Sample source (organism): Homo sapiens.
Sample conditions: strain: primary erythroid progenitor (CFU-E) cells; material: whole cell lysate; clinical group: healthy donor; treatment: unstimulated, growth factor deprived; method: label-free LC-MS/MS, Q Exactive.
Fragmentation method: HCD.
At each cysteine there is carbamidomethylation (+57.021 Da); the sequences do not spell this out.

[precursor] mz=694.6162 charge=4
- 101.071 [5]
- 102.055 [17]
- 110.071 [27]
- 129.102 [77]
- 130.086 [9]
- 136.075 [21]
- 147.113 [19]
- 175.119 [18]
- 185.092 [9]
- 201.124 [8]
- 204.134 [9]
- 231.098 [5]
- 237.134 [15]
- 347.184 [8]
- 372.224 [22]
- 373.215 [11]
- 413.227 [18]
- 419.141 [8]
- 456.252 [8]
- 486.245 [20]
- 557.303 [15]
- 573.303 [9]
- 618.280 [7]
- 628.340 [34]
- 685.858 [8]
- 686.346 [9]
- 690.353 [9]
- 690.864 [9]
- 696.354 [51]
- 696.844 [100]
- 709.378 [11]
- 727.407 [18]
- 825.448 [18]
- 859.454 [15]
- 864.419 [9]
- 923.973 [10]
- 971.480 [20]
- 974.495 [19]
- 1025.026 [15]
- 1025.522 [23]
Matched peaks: 101.071 (Imm-Q), 102.055 (Imm-E), 110.071 (Imm-H), 129.102 (y1-H2O), 130.086 (y1-NH3), 147.113 (y1), 372.224 (y3), 413.227 (y7^2), 456.252 (b11-H2O^2), 557.303 (b7), 573.303 (y16^3), 628.340 (b8), 690.353 (prec-NH3^4), 709.378 (y13^2), 727.407 (b9), 825.448 (y7), 859.454 (y16^2), 923.973 (y17^2), 974.495 (y18^2), 1025.026 (y19^2), 1025.522 (y19^2 13C)
Rank 1: KSGAAAAAVTTETAQHAQGAKPQ[Deamidated]VQPQK (tentative, 45%); else KSGAAAAAVTTETAQHAQGAKPQVQ[Deamidated]PQK (tentative, 40%); else KSGAAAAAVTTETAQHAQGAKPQVQPQ[Deamidated]K (doubtful, 5%)
Too few site-determining ions to place the modification firmly.
Protein: Ferrochelatase, mitochondrial (FECH, P22830)
Precursor neutral mass: 2774.436 Da